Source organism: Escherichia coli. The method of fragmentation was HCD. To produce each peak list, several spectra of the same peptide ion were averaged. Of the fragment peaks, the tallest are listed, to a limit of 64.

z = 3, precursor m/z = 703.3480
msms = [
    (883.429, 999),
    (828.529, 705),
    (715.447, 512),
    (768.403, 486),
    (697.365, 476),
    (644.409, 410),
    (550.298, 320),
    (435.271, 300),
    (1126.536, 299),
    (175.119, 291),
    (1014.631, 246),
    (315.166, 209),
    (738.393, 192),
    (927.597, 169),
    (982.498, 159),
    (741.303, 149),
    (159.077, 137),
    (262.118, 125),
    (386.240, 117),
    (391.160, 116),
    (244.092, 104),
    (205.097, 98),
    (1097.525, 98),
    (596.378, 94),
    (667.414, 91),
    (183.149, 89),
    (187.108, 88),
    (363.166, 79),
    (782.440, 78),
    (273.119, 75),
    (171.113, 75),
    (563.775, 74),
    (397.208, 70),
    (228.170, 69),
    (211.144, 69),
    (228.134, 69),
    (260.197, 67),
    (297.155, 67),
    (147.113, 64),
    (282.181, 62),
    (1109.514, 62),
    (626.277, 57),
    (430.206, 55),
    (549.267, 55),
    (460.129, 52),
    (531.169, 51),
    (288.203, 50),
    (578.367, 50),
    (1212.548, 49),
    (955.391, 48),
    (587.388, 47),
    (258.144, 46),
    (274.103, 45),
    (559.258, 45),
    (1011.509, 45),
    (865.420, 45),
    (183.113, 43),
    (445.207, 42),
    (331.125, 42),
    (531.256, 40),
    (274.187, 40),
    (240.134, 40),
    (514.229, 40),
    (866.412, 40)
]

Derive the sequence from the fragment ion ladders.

For the precursor at m/z 703.3480 in charge state 3+, the neutral mass is 2107.022 Da.

y ions in order from the C-terminus, measured from water plus a proton (19.018):
y1 175.119: +156.101 = R
y2 288.203: +113.084 = L/I
y3 435.271: +147.068 = F
y4 550.298: +115.027 = D
y5 697.365: +147.067 = F
y6 768.403: +71.038 = A
y7 883.429: +115.026 = D
y8 982.498: +99.069 = V
y9 1097.525: +115.027 = D
y10 1212.548: +115.023 = D
From: last y ion; to: whole peptide (MH+); difference: 895.48 = residues left unassigned

b-ion series, N-terminus onward, starting at 1.007 (a proton):
b2 228.170: +227.163 = perhaps K + V (order unknown)
b4 386.240: +158.070 = perhaps A + S, or G + T (order unknown)
b6 596.378: +210.138 = perhaps L/I + P (order unknown)
b7 667.414: +71.036 = A
b8 782.440: +115.026 = D
b10 1011.509: +229.069 = perhaps D + N (order unknown)
b11 1126.536: +115.027 = D

From b 782.440, y 1212.548 and the neutral mass: 114.05 = N

The steps fix {227.163}{158.070}{210.138}ADNDDVDAFDFLR, where a mass stands for residues that they leave open. Any L could be I.

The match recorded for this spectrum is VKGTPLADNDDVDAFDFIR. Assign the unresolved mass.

VK weighs 227.163, for the gap of 227.163.
GT weighs 158.069, for the gap of 158.070.
PL weighs 210.137, for the gap of 210.138.
Whole peptide: calculated 2107.022 Da, measured 2107.022.

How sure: 0.99
Fragment annotation: internal GT = 159.077 | y1 = 175.119 | b2-NH3 = 211.144 | b2 = 228.170 | internal PLA = 282.181 | y2 = 288.203 | b4 = 386.240 | internal PLAD = 397.208 | y3 = 435.271 | internal DNDD = 460.129 | y9++ = 549.267 | y4 = 550.298 | b11++ = 563.775 | b6-H2O = 578.367 | b6 = 596.378 | internal PLADND = 626.277 | b7 = 667.414 | y5 = 697.365 | y6 = 768.403 | b8 = 782.440 | y7-H2O = 865.420 | y7-H2O 13C = 866.412 | y7 = 883.429 | y8 = 982.498 | b10 = 1011.509 | y9 = 1097.525 | b11-NH3 = 1109.514 | b11 = 1126.536 | y10 = 1212.548